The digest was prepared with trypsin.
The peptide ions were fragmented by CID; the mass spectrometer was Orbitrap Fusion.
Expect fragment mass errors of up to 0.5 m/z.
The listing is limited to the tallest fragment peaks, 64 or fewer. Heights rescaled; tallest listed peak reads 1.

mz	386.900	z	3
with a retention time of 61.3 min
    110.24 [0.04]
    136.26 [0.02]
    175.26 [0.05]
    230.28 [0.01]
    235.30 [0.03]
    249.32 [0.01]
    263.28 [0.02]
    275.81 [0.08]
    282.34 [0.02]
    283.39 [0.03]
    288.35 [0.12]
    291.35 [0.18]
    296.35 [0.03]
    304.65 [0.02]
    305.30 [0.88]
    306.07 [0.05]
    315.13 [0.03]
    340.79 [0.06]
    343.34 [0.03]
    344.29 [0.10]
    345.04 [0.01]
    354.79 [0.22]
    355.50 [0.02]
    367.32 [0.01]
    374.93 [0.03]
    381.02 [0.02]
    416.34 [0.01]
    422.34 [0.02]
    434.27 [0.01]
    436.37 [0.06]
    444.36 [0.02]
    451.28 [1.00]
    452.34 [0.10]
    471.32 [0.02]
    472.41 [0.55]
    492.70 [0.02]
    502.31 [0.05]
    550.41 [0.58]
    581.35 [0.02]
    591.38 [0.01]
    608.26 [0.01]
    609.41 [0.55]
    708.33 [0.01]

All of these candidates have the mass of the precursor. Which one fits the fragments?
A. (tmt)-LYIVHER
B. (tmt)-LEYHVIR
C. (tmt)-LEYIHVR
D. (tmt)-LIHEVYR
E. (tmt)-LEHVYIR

E, that is, (tmt)-LEHVYIR. For the b and y ions, the match counts are 4 for A, 7 for B, 5 for C, 4 for D and 14 for E.

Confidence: secure
Annotation: [(110.24, "immonium H"), (175.26, "y1"), (275.81, "y4^2"), (288.35, "y2"), (305.30, "b3^2"), (343.34, "b1"), (344.29, "y5^2"), (354.79, "b4^2"), (381.02, "p-H2O^3"), (436.37, "b5^2"), (451.28, "y3"), (452.34, "y3 13C"), (472.41, "b2"), (550.41, "y4"), (609.41, "b3")]